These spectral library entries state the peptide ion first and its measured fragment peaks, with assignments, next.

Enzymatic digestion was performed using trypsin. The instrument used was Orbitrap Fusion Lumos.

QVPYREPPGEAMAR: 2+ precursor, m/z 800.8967
175.1192 58 y1
182.1294 24
183.1133 52
200.1398 101 a2
229.1307 19 y2-NH3
233.1292 26
400.1992 40
417.2253 20 int(PYR)
448.2345 60 y4
455.2624 23
529.2421 33
644.3508 25 b5
731.3523 46 y7
745.3999 57 a6
773.3951 51 b6
793.3864 21
811.3821 37 y8-NH3
828.4021 335 y8
926.4382 47
939.4351 26 y9-H2O
957.4477 59 y9
997.4758 54
1096.5227 42 y10-NH3
1125.5728 28 a10
1136.5375 21 b10-NH3
1153.5585 50 b10
1196.6064 21 a11
1217.5621 18
1224.6031 22 b11
1259.5784 30 y11-NH3
1313.6298 48
1327.6489 28
1338.6222 18 b12-NH3
1356.6367 236 y12-NH3
1373.6646 125 y12
1398.6849 54
1444.6973 21
1565.7544 29
1582.7739 161
1600.7960 999 prec
Assignment confidence: high

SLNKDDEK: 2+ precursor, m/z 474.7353
110.0708 113
129.1018 538 y1-H2O
130.0862 144 y1-NH3
136.0752 85
147.1123 232 y1
173.0914 76
173.1281 999 a2
175.1187 247
201.1230 135 b2
226.1179 109
231.1134 80
234.1439 72
240.1335 86
243.1461 111 int(NK)
245.1691 117
258.1449 377 y2-H2O
276.1541 174 y2
355.6694 71
374.6777 82 y6^2
391.1811 113 y3
406.1998 69
456.1705 67
463.2245 352
487.3235 177
488.2017 83 y4-H2O
506.2086 288 y4
543.2136 121
600.2848 498
602.2395 83
634.3047 187 y5
673.3145 135 b6
728.3452 67
731.3182 243 y6-NH3
732.3315 80
748.3430 657 y6
785.3470 78
802.3652 84 b7
820.3611 97
883.7227 67
949.6362 111
Assignment confidence: high